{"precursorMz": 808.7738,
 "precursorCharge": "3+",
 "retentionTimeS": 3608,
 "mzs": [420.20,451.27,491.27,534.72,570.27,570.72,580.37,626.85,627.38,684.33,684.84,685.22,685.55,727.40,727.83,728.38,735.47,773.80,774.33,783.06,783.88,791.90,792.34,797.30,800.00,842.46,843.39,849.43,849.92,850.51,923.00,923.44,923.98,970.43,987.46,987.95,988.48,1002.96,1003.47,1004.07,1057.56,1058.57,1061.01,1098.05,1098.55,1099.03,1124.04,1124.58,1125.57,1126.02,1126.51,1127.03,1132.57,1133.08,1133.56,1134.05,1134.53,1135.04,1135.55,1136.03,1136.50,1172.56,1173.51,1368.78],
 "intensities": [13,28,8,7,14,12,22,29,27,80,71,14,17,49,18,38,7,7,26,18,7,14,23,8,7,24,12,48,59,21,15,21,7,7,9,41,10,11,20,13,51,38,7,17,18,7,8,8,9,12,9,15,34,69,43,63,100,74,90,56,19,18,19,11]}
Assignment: (+304.21)-DK(+304.21)ESAIDSQDFEK(+304.21) - 99%
Modifications: a TMTpro tag on the N-terminus, a TMTpro tag on K2 and a TMTpro tag on K13
Error: -0.2 ppm
Share of listed intensity explained: 36%
Bonds covered: 11 of 12
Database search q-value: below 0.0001
Precursor neutral mass: 2423.300 Da
Residues the ladder does not order: K2-E3
Matched peaks:
- y1, 451.27
- y2, 580.37
- y3, 727.40
- y4, 842.46
- y5, 970.43
- y6, 1057.56
- y7, 1172.56
- y12 2+, 1003.47
- b1, 420.20
- b3 2+, 491.27
- b4 2+, 534.72
- b5 2+, 570.27
- b6 2+, 626.85
- b7 2+, 684.33
- b8 2+, 727.83
- b9 2+, 792.34
- b10 2+, 849.92
- b11 2+, 923.44
- b12 2+, 987.95
- b9-H2O 2+, 783.06
- y4 isotope, 843.39
- y6 isotope, 1058.57

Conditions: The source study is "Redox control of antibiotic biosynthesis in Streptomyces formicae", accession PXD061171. This one is from Streptomyces formicae. Protein cleavage by trypsin. Instrument: Orbitrap Eclipse, CID. Fragments were measured at unit resolution, so match them within 0.5 m/z.